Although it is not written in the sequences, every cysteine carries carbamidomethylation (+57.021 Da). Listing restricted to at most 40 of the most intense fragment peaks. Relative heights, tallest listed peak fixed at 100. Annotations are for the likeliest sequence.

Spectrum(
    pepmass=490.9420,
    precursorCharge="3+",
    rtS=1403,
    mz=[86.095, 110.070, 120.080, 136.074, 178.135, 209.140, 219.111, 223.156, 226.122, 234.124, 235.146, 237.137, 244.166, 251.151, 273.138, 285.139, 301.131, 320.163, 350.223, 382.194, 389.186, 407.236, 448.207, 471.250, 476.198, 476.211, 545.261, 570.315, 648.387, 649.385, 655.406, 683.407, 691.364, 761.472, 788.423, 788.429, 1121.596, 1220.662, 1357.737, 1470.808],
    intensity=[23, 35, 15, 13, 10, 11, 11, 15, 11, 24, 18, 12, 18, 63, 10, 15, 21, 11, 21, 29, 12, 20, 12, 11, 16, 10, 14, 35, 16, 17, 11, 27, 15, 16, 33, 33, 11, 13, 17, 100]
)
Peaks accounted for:
precursor+	1470.808
b2+	251.151
b5+	570.315
imm. H	110.070
y6+	788.423
internal PFH	382.194
b6+	683.407
imm. L/I	86.095
internal HY	301.131
b3+	350.223
y3+	407.236
y2+	244.166
y11+	1357.737
a2+	223.156
y5+	691.364
internal FH	285.139
imm. F	120.080
internal PFHY	545.261
imm. Y	136.074
y10+	1220.662
internal HV	237.137
internal FHY	448.207
a6+	655.406
internal VYG	320.163
internal HV-CO	209.140
y8-NH3++	471.250
y9+	1121.596
internal HY-CO	273.138
ID: LHVYGLPFHYPK (confident)
PTMs: none
Chemical formula: C74H103N17O15
Bond coverage: 8 of 11
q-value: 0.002
From protein: Ig-like domain-containing protein (MS3_00010303, A0A095C0B6)
Position in protein: 316-327
Taxon: Schistosoma haematobium
Observed mass: 1469.804 Da
Residues whose order the peaks leave open: Y4-G5, F8-H9, P11-K12

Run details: organism=Schistosoma haematobium. Conditions of this sample: run type: fraction series; strain: Egyptian strain; extract: OFFGEL fraction, trypsin digest; fraction: 22. Proteins were digested with trypsin. Measurements were performed with TripleTOF 5600 as the instrument.